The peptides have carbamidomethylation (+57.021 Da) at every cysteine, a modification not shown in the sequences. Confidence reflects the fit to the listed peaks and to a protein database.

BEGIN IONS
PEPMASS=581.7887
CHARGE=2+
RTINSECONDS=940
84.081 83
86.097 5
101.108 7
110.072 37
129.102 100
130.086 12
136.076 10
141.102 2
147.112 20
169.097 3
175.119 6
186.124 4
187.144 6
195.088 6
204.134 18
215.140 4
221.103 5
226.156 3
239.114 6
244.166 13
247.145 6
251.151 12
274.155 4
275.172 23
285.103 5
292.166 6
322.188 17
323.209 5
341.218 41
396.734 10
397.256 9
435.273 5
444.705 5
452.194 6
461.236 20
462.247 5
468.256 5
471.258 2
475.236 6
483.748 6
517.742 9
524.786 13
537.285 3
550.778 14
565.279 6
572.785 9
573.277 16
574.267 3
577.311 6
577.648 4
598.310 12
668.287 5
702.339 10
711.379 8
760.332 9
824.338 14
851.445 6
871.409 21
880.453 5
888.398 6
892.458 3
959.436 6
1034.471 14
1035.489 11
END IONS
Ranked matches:
1. KYCLHGEAGK 99%
PTMs: only the fixed ones; Theoretical neutral mass: 1161.5601 Da; Precursor mass error: +2.4 ppm; Bond coverage: 8 of 9; Protein: Sister chromatid cohesion protein PDS5 homolog A (PDS5A, Q29RF7); Observed mass: 1161.563 Da; Residues whose order the peaks leave open: G6-E7
Annotation:
mz,ion
129.102,y1-H2O
84.081,immonium K-NH3
110.072,immonium H
275.172,y3
871.409,y8
461.236,y5
147.112,y1
204.134,y2
573.277,precursor-NH3++
1034.471,y9
130.086,y1-NH3
136.076,immonium Y
702.339,b5
572.785,precursor-H2O++
517.742,y9++
711.379,y7
101.108,a1
959.436,b8
292.166,b2
888.398,b7
565.279,b4
452.194,b3
444.705,b7++
86.097,immonium L/I
186.124,y2-H2O
274.155,b2-H2O
537.285,a4

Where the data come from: The sample originates from Homo sapiens. Conditions of this sample: material: peripheral blood mononuclear cell nuclear extract; treatment: none (nuclear proteome); extract: nuclear extract, FASP digest; method: label-free, SAX fractionation; fraction: SAX pH 11. The proteins had been digested by trypsin. The spectra were recorded with HCD fragmentation.